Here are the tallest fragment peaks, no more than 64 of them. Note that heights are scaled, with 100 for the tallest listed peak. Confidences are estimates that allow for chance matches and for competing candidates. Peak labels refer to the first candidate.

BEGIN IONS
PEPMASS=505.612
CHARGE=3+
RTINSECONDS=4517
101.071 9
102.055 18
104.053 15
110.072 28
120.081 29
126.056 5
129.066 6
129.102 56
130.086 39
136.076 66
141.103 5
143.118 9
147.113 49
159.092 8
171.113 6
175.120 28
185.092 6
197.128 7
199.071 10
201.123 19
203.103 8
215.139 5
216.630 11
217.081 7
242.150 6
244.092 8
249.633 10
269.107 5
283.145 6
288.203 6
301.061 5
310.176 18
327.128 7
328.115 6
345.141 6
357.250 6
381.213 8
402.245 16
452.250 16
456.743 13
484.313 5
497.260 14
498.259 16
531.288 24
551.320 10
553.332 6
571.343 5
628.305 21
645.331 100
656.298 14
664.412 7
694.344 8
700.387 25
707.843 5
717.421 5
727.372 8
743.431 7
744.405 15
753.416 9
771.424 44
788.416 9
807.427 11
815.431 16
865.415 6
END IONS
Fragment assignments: 175.12 y(1) | 288.20 y(2) | 402.25 y(3) | 531.29 y(4) | 645.33 y(5) | 744.41 y(6) | 815.43 y(7) | 484.31 b(4) | 571.34 b(5) | 700.39 b(6) | 771.42 b(7) | 628.31 y(5)-NH3 | 727.37 y(6)-NH3 | 553.33 b(5)-H2O | 753.42 b(7)-H2O | 743.43 a(7) | 102.06 imm E
Call: KLLESEAVNENLR
Estimated probability: 99%
Alternative assignments: nothing close
Modifications: none | Elemental formula: C64H111N19O23 | Monoisotopic mass: 1513.8100 Da | Bond coverage: 9 of 12 | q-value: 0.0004 | Protein match: Kinesin-like protein KIF21A (KIF21A, Q7Z4S6) | Location: 492-504 | Observed mass: 1513.814 Da | Order not fixed by the main ion series: K1-E4

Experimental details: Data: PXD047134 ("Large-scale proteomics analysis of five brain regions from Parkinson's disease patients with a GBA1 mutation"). Source species: Homo sapiens. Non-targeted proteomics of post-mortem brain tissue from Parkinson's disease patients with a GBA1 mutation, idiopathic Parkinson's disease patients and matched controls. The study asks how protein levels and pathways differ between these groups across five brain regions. Recorded for this sample: material: brain tissue; clinical group: idiopathic Parkinson's disease. The digest was prepared with trypsin. The instrument in this experiment was Q Exactive HF; ions were fragmented by HCD.